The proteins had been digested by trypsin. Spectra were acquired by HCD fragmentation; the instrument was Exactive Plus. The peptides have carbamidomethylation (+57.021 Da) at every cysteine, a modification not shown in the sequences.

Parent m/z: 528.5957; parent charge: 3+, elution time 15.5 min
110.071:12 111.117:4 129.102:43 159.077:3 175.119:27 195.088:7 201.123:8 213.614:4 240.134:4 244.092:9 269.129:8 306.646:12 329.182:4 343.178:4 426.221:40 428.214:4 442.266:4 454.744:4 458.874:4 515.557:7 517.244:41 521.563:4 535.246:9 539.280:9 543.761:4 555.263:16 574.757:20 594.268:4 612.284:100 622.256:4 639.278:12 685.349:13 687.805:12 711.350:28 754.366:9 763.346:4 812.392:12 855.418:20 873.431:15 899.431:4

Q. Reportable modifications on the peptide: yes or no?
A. Negative.

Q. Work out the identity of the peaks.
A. 612.284: y6 | 426.221: y4 | 711.350: y7 | 175.119: y1 | 855.418: b8-H2O | 555.263: y5 | 873.431: b8 | 685.349: b6 | 110.071: immonium H | 306.646: y6++ | 812.392: y8 | 754.366: b7-H2O | 244.092: NE internal | 539.280: b5-NH3 | 201.123: TV internal | 269.129: y5-H2O++ | 195.088: GH internal | 240.134: b2-H2O | 594.268: y6-H2O | 343.178: b6++ | 329.182: b3 | 213.614: y4++ | 899.431: y9 | 442.266: b4 | 428.214: b8-H2O++

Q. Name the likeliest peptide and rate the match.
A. KEALNESTVGEGGHR (prob. 99%)

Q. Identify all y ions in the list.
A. y1, y4, y5, y6, y7, y8 and y9.

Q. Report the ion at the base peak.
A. Peak at m/z 612.284, assigned y6: the last 6 residues (GEGGHR), charge 1+.

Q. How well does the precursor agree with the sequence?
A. Theory gives m/z 528.5973; the error is then -2.9 ppm.